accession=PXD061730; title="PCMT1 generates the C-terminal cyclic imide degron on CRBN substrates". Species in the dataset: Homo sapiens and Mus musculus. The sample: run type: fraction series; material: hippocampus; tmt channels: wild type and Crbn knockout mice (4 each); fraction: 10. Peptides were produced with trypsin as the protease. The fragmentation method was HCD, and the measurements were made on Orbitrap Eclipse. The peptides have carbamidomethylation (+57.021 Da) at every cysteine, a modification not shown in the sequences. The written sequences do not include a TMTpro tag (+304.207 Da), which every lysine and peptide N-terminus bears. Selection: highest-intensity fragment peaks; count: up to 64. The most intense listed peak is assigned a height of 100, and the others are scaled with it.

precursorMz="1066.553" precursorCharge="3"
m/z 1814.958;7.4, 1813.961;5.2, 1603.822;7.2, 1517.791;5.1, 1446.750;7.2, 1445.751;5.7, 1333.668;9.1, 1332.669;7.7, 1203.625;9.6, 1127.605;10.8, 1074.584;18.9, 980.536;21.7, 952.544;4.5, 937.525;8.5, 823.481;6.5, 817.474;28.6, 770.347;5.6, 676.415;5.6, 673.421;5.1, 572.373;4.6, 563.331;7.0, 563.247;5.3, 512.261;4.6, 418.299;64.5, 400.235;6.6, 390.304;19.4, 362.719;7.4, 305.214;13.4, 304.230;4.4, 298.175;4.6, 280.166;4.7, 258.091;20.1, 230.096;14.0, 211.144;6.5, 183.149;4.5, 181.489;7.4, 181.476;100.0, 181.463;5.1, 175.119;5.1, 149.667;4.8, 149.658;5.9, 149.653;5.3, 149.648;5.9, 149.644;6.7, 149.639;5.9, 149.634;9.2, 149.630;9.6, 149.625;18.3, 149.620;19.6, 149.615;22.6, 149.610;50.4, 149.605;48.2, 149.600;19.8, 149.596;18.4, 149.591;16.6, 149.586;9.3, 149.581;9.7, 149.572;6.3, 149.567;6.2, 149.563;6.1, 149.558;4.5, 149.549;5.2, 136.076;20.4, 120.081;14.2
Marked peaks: 120.081 imm. F, 136.076 imm. Y, 175.119 y1, 280.166 PLS-H2O internal, 298.175 PLS internal, 305.214 tag ion, 390.304 a1, 418.299 b1, 512.261 HNFL internal, 563.247 PGTSGY internal, 563.331 y4, 572.373 b3, 673.421 b4, 676.415 y5, 817.474 b6, 823.481 y6, 937.525 y7, 952.544 a7, 980.536 b7, 1074.584 y8, 1127.605 b8, 1203.625 y9, 1332.669 y10, 1333.668 y10 isotope, 1445.751 y11, 1446.750 y11 isotope, 1603.822 y13, 1813.961 y15, 1814.958 y15 isotope
Call: LPGTSGYFPCPLSALEEHNFLFQLR (confidence 0.99)
Mods: only the fixed ones
Chemical formula: C142[13C]7H222N34[15N]2O40S
Matched intensity: 40%
Bond coverage: 17 of 24
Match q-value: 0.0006
From protein: Trafficking protein particle complex subunit 14 (Trappc14, Q3UTZ3)
Precursor neutral mass: 3196.637 Da
Order not shown by the fragments: P2-G3, S5-G6, P9-C10, P11-L12, S13-A14, F22-L24